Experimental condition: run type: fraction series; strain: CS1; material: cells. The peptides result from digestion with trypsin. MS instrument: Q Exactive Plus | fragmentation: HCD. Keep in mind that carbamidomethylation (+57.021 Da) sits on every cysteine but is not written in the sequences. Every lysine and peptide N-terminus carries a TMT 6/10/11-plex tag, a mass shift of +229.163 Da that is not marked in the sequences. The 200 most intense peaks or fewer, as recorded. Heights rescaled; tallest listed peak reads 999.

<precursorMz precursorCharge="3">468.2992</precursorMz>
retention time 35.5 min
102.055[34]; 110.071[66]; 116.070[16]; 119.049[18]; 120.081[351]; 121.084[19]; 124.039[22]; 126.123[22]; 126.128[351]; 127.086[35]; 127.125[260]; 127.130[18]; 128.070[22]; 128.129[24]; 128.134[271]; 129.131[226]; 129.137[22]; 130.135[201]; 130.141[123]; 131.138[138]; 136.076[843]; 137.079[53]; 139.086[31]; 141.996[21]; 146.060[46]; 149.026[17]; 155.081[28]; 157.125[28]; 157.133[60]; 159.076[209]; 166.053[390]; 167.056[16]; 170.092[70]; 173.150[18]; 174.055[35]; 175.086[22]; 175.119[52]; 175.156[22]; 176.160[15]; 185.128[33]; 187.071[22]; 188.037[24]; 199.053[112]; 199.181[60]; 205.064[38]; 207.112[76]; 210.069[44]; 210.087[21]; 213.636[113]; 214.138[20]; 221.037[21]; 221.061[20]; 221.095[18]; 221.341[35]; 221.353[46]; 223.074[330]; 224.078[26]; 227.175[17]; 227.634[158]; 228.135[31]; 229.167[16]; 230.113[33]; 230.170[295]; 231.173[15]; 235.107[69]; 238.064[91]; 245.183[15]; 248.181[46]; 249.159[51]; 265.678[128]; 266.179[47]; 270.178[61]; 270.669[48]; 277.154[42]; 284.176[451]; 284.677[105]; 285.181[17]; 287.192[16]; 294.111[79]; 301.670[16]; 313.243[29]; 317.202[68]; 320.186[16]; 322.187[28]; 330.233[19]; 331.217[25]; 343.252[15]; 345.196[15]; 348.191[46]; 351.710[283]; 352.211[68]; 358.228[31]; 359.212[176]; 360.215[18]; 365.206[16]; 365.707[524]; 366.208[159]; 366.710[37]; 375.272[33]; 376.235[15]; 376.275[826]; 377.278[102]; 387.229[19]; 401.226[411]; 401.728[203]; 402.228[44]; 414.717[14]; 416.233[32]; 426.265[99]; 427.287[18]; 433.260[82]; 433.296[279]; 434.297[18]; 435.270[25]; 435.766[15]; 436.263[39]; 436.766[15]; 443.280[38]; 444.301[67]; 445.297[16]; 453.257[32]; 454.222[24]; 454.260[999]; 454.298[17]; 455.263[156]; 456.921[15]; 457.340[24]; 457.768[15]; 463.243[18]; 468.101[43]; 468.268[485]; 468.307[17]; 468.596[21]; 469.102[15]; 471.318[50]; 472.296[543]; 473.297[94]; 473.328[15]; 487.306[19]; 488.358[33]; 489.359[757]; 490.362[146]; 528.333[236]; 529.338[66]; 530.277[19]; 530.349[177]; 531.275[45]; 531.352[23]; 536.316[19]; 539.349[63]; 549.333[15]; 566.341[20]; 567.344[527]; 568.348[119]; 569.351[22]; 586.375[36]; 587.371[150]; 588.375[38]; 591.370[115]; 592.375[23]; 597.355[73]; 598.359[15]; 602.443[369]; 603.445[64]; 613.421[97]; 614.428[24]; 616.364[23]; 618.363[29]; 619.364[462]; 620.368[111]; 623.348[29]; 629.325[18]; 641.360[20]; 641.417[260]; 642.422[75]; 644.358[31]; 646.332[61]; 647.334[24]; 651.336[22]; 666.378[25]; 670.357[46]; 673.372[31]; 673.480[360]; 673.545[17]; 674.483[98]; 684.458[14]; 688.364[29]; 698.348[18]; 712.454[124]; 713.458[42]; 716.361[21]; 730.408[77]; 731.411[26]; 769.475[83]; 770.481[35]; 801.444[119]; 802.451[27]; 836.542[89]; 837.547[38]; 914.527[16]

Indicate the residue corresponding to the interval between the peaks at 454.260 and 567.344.
The peaks are 113.084 apart, matching leucine or isoleucine (L/I) with residue mass 113.084.

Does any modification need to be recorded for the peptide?
Modifications to report: none.

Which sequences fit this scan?
SHLYALLK (confidence 99%)

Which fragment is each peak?
b2 454.260
imm(Y) 136.076
y1 376.275
y2 489.359
b3 567.344
b4++ 365.707
b3++ 284.176
b5++ 401.226
y3 602.443
y4 673.480
reporter ion 126.128
intact tag 230.170
reporter ion 128.134
reporter ion 127.125
reporter ion 129.131
b5++ isotope 401.728
reporter ion 130.135
b4++ isotope 366.208
b2++ 227.634
b2 isotope 455.263
y2 isotope 490.362
reporter ion 131.138
reporter ion 130.141
b3 isotope 568.348
b5 801.444
b3++ isotope 284.677
y1 isotope 377.278
a2 426.265
y4 isotope 674.483
y5 836.542
b4 730.408
internal-YA-CO 207.112
internal-YA 235.107
b1 317.202
imm(H) 110.071
y3 isotope 603.445
a3 539.349
internal-AL-CO 157.133
internal-LL-CO 199.181
imm(Y) isotope 137.079
internal-LY-CO 249.159
internal-LYA 348.191
b5++ 2nd isotope 402.228
internal-LY 277.154
y5 isotope 837.547
b4++ 2nd isotope 366.710
internal-AL 185.128
b2++ isotope 228.135
b5 isotope 802.451
b4 isotope 731.411
reporter ion 128.129
reporter ion 129.137
b3 2nd isotope 569.351
reporter ion 126.123
reporter ion 127.130
internal-LL 227.175
b3++ 2nd isotope 285.181
b6 914.527
intact tag isotope 231.173
b3-H2O 549.333
y2++ 245.183
b6++ 457.768

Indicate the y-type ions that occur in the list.
y1, y2, y3, y4 and y5.

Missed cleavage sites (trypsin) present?
None.

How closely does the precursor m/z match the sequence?
The deviation from the calculated m/z of 468.2989 is +0.6 ppm.

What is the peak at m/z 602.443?
That's y3 at m/z 602.443, in other words the last 3 residues (LLK), charge 1+.